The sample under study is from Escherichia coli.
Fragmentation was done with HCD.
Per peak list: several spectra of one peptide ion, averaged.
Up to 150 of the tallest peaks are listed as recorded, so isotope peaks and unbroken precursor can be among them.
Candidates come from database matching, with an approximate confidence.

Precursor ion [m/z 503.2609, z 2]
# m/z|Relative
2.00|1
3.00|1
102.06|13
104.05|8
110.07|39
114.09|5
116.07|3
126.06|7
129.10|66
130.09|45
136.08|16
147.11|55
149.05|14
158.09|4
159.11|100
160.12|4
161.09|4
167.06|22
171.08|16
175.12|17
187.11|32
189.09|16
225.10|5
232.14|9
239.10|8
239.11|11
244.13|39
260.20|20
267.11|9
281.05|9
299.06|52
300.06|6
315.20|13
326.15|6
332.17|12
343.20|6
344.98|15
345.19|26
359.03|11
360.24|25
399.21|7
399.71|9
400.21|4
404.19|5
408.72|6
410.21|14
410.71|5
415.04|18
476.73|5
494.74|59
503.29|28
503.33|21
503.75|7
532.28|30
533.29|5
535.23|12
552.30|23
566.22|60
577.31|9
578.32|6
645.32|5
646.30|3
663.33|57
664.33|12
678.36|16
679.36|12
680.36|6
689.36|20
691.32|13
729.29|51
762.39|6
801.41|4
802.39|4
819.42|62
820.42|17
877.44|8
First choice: SVGVMGDGRK [0.99]
PTMs: none
Molecular formula: C40H72N14O14S
Calculated mass: 1004.5073 Da
Intensity explained: 45%
Cleavages seen: 6 of 9
From protein: GMP synthase [glutamine-hydrolyzing] (guaA, P04079)
Protein positions: 456-465
Protein's organism: Escherichia coli
Residues whose order the peaks leave open: S1-V2, G6-D7, G8-R9
Explained peaks: 104.05 M immonium, 129.10 y1-H2O+, 130.09 y1-NH3+, 147.11 y1+, 159.11 a2+, 160.12 a2+ iso1, 187.11 b2+, 244.13 b3+, 315.20 a4+, 332.17 y6++, 343.20 b4+, 360.24 y3+, 410.21 y8++, 410.71 y8++ iso1, 532.28 y5+, 533.29 y5+ iso1, 645.32 y6-H2O+, 663.33 y6+, 664.33 y6+ iso1, 762.39 y7+, 801.41 y8-H2O+, 802.39 y8-NH3+, 819.42 y8+, 820.42 y8+ iso1